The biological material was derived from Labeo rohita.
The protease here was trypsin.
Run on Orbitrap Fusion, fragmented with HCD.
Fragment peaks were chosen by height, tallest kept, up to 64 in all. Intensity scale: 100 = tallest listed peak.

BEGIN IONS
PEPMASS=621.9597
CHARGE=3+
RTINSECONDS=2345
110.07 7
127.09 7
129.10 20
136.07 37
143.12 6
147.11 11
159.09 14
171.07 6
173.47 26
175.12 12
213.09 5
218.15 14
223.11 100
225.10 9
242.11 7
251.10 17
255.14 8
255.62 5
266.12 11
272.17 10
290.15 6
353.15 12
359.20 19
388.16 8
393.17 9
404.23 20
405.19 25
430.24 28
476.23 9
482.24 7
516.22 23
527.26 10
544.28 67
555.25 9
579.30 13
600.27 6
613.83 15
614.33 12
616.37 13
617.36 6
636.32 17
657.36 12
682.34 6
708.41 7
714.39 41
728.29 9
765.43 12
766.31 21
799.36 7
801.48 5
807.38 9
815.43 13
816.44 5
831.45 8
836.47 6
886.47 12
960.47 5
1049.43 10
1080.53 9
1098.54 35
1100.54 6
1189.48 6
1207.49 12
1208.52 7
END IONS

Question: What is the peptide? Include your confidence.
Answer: SYYSHQPDATGLNASPR
Estimated probability: 99%

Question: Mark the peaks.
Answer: 175.12 [y1 +R]; 272.17 [y2 +P]; 359.20 [y3 +S]; 430.24 [y4 +A]; 544.28 [y5 +N]; 657.36 [y6 +L]; 714.39 [y7 +G]; 815.43 [y8 +T]; 886.47 [y9 +A]; 1098.54 [y11 +PD]; 682.34 [y13^2+ +HQ]; 807.38 [y15^2+ +YS]; 251.10 [b2 +SY]; 766.31 [b6]; 1049.43 [b9 +PDA]; 1207.49 [b11 +TG]; 255.14 [y2-17]; 527.26 [y5-17]; 1080.53 [y11-18]; 516.22 [b9-18^2+]; 1189.48 [b11-18]; 223.11 [a2]; 213.09 [int. PD]; 225.10 [int. SH]; 266.12 [int. HQ]; 353.15 [int. SHQ]; 388.16 [int. YSH]; 110.07 [imm H]; 136.07 [imm Y]

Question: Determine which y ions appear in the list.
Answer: y1, y2, y3, y4, y5, y6, y7, y8, y9, y11, y13 and y15.

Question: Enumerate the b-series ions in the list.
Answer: b2, b6, b9 and b11.

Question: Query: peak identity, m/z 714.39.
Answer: Peak m/z 714.39 -> y7: the last 7 residues (GLNASPR), charge 1+.

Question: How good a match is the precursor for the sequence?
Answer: The theoretical m/z is 621.9589, which gives an error of +1.4 ppm.